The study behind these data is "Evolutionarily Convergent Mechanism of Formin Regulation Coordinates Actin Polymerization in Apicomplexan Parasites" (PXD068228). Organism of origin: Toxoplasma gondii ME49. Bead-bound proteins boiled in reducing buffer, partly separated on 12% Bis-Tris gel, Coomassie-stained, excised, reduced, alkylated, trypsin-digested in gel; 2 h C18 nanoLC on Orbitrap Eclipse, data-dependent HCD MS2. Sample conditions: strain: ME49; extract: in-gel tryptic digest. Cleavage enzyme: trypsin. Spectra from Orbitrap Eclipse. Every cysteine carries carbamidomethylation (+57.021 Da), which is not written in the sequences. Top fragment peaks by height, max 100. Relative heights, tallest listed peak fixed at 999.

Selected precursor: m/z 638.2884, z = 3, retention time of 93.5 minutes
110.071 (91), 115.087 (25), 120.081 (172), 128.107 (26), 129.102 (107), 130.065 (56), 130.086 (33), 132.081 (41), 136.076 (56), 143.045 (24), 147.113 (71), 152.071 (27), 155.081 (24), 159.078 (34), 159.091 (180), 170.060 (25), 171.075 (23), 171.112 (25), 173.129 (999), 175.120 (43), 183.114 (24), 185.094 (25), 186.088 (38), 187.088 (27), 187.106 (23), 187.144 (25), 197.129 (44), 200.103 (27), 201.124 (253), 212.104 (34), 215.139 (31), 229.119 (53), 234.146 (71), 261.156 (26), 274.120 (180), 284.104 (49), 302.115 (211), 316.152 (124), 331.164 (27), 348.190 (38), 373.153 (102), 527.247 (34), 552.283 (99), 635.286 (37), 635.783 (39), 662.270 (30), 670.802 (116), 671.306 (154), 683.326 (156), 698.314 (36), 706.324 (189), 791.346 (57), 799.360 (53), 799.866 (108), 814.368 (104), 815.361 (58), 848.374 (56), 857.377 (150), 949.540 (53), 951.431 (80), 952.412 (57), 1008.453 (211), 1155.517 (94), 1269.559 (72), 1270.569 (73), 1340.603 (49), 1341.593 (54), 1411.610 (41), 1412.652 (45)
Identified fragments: 147.113 y1 +K | 234.146 y2 +S | 348.190 y3 +N | 552.283 y5 +GF | 683.326 y6 +M | 814.368 y7 +M | 951.431 y8 +H | 1008.453 y9 +G | 1155.517 y10 +F | 1269.559 y11 +N | 635.286 y11++ | 1340.603 y12 +A | 670.802 y12++ | 1411.610 y13 +A | 706.324 y13++ | 799.360 y14++ +W | 201.124 b2 +SL | 316.152 b3 +D | 129.102 y1-H2O | 130.086 y1-NH3 | 331.164 y3-NH3 | 848.374 y15-NH3++ | 183.114 b2-H2O | 173.129 a2 | 186.088 internal AN | 229.119 internal LD | 274.120 internal DW-CO | 302.115 internal DW | 373.153 internal DWA | 110.071 imm H | 120.081 imm F | 159.091 imm W | 635.783 y11++ 13C | 671.306 y12++ 13C | 1270.569 y11 13C
Likeliest peptide: SLDWAANFGHMMGFNSK
Estimated probability: 99%
Error: +2.0 ppm | Matched intensity: 76% | Cleavages seen: 14 of 16 | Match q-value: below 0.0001 | From protein: Citrate synthase (TGME49_268890, S8GIJ1) | Measured neutral mass: 1911.843 Da